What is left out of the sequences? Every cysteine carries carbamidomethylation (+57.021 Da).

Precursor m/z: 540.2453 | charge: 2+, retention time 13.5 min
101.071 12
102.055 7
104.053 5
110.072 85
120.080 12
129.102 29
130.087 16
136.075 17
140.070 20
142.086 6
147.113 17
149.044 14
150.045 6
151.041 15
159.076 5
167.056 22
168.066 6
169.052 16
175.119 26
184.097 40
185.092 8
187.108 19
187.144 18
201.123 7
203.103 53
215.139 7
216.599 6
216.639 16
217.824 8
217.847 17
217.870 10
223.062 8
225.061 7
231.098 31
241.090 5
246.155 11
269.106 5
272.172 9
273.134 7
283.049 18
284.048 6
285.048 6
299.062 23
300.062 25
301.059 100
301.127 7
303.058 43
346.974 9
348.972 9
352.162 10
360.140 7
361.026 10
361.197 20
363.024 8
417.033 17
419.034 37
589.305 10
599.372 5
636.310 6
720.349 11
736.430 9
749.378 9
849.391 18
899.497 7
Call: TEEMK(+100.02)WR - 0.99
Mods: succinylation on K5
Formula: C46H70N12O16S
Theoretical neutral mass: 1078.4753 Da
Share of listed intensity explained: 19%
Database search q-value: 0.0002
Taxon: Mus musculus
Precursor neutral mass: 1078.476 Da
Residues the ladder does not order: T1-E2
Matched peaks:
mz,ion
102.055,immonium E
104.053,immonium M
175.119,y1+
203.103,a2+
231.098,b2+
352.162,y4-NH3++
360.140,b3+
361.197,y2+
589.305,y3+
720.349,y4+
849.391,y5+

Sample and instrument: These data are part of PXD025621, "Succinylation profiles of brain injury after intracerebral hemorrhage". Organism: Mus musculus. Sample details: strain: C57BL/6; material: brain tissue; treatment: sham (saline injection); time: 3 days after surgery; extract: succinyllysine-enriched peptides. Peptides were produced with trypsin as the protease. Acquisition details: instrument Q Exactive HF, fragmentation HCD.